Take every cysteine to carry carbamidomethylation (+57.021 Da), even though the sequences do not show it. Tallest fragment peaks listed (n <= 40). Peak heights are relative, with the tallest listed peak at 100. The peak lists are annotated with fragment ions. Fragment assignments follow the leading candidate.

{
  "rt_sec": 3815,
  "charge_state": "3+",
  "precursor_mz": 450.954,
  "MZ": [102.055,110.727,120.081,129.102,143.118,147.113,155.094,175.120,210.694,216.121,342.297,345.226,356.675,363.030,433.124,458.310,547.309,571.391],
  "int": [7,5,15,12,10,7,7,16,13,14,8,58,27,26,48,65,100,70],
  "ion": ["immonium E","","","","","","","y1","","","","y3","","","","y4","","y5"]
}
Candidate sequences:
- LKQPLAELLLGR [0.90]
Modified residues: none
Molecular formula: C62H111N17O16
Explained intensity: 43%
Bond coverage: 4 of 11
Precursor neutral mass: 1349.840 Da
Order not fixed by the main ion series: L1-E7, L10-G11

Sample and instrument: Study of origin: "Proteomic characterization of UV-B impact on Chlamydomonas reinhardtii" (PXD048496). In terms of species, the sample is from Chlamydomonas reinhardtii. Proteins were proteolysed with trypsin. MS instrument: Q Exactive HF.